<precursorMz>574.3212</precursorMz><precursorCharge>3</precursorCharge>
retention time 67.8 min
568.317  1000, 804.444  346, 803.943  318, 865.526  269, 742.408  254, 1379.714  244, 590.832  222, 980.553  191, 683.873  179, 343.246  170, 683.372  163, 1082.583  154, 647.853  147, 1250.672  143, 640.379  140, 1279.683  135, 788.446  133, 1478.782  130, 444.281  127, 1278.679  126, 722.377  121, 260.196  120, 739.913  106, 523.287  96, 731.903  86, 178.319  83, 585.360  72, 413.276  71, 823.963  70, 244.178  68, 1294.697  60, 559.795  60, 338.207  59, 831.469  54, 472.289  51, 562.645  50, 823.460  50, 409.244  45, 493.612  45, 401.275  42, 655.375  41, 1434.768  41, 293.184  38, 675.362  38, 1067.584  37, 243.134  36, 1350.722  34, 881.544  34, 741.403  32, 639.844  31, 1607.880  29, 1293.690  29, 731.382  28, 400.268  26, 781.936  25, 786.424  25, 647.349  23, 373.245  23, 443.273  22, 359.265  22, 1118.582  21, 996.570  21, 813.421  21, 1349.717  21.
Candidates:
  ELIANPSDKPAPEVKI, probability 99%
Explained intensity: 91%; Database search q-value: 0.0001; Stretches of unproven order: K9-P10
Assignments: 260.20 = y2, 359.27 = y3, 585.36 = y5, 293.18 = y5++, 881.54 = y8, 996.57 = y9, 590.83 = y11++, 1294.70 = y12, 647.85 = y12++, 683.37 = y13++, 739.91 = y14++, 493.61 = y14+++, 244.18 = z2, 343.25 = z3, 472.29 = z4, 640.38 = z6, 865.53 = z8, 980.55 = z9, 1067.58 = z10, 1278.68 = z12, 639.84 = z12++, 1349.72 = z13, 675.36 = z13++, 731.90 = z14++, 788.45 = z15++, 243.13 = b2, 731.38 = b14++, 373.25 = c3, 444.28 = c4, 655.38 = c6, 742.41 = c7, 1082.58 = c10, 1250.67 = c12, 1379.71 = c13, 1478.78 = c14, 803.94 = c15++, 1279.68 = z12+H, 1350.72 = z13+H, 338.21 = b3-H2O, 409.24 = b4-H2O, 523.29 = b5-H2O, 1118.58 = b11-H2O, 559.80 = b11-H2O++, 722.38 = b14-H2O++, 786.42 = b15-H2O++, 443.27 = c4-H, 741.40 = c7-H, 568.32 = precursor-H2O+++, 683.87 = y13++ isotope, 804.44 = c15++ isotope

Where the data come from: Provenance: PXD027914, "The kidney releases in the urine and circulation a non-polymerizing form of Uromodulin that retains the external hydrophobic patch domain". Conditions of this sample: organism: Homo sapiens; method: Orbitrap Fusion Lumos, trypsin digest, EThcD. The enzyme used for digestion was trypsin. Dissociation method: EThcD.